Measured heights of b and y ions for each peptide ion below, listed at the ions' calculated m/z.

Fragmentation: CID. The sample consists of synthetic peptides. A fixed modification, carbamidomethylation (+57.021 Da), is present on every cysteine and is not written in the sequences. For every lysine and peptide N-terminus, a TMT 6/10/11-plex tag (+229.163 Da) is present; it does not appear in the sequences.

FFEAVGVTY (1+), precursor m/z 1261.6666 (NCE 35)
x=377.2386 y=0.03 = b1, x=524.3070 y=0.08 = b2, x=653.3496 y=0.35 = b3, x=724.3867 y=0.51 = b4, x=823.4551 y=0.61 = b5,
x=880.4766 y=0.74 = b6, x=979.5450 y=1.00 = b7, x=1080.5928 y=0.43 = b8

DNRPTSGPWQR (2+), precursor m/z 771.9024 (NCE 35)
x=345.1971 y=0.04 = b1, x=586.3096 y=0.01 = y4, x=599.8074 y=1.00 = y10²⁺, x=615.3412 y=0.04 = b3, x=643.3311 y=0.02 = y5,
x=684.8466 y=0.05 = b10²⁺, x=730.3631 y=0.02 = y6, x=928.4636 y=0.12 = y8, x=1198.6075 y=0.02 = y10, x=1368.6858 y=0.04 = b10

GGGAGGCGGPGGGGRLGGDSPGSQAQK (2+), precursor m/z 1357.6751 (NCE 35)
x=504.3343 y=0.02 = y2, x=529.2932 y=0.01 = b5, x=575.3714 y=0.02 = y3, x=703.4300 y=0.01 = y4, x=746.3453 y=0.01 = b7,
x=784.8811 y=0.01 = b18²⁺, x=790.4620 y=0.03 = y5, x=803.3668 y=0.02 = b8, x=842.3946 y=0.04 = b19²⁺, x=847.4835 y=0.06 = y6,
x=860.3882 y=0.02 = b9, x=885.9106 y=0.01 = b20²⁺, x=944.5363 y=0.09 = y7, x=1014.4625 y=0.06 = b11, x=1031.5682 y=0.68 = y8,
x=1071.4839 y=0.02 = b12, x=1122.0428 y=0.03 = y23²⁺, x=1128.5054 y=0.03 = b13, x=1170.0409 y=0.06 = b26²⁺, x=1185.5269 y=0.04 = b14,
x=1203.6167 y=0.01 = y10, x=1214.5829 y=0.04 = y26²⁺, x=1260.6382 y=0.05 = y11, x=1341.6279 y=0.02 = b15, x=1454.7120 y=0.03 = b16,
x=1511.7335 y=0.01 = b17, x=1529.8234 y=0.02 = y13, x=1586.8448 y=0.04 = y14, x=1643.8662 y=0.02 = y15, x=1683.7819 y=1.00 = b19,
x=1700.8877 y=0.04 = y16, x=1757.9092 y=0.03 = y17, x=1770.8140 y=0.04 = b20, x=1854.9619 y=0.02 = y18, x=1911.9834 y=0.02 = y19,
x=1924.8882 y=0.02 = b22, x=1969.0049 y=0.03 = y20

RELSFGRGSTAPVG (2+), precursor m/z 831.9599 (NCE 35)
x=272.1605 y=0.15 = y3, x=343.1976 y=0.12 = y4, x=372.7036 y=0.04 = y8²⁺, x=386.2713 y=0.22 = b1, x=401.2143 y=0.04 = y9²⁺,
x=444.2453 y=0.04 = y5, x=515.3139 y=0.17 = b2, x=518.2645 y=0.03 = y11²⁺, x=531.2773 y=0.03 = y6, x=538.3141 y=0.18 = b7²⁺,
x=566.8249 y=0.12 = b8²⁺, x=574.8066 y=0.03 = y12²⁺, x=588.2988 y=0.07 = y7, x=610.3409 y=0.19 = b9²⁺, x=628.3979 y=0.15 = b3,
x=639.3279 y=0.12 = y13²⁺, x=660.8647 y=0.27 = b10²⁺, x=696.3833 y=0.45 = b11²⁺, x=715.4300 y=0.11 = b4, x=744.3999 y=0.70 = y8,
x=794.4438 y=0.90 = b13²⁺, x=801.4213 y=1.00 = y9, x=862.4984 y=0.09 = b5, x=919.5199 y=0.08 = b6, x=948.4897 y=0.12 = y10,
x=1035.5217 y=0.20 = y11, x=1075.6210 y=0.07 = b7, x=1132.6425 y=0.02 = b8, x=1148.6058 y=0.42 = y12, x=1219.6744 y=0.02 = b9,
x=1277.6484 y=0.46 = y13, x=1320.7222 y=0.02 = b10, x=1488.8120 y=0.10 = b12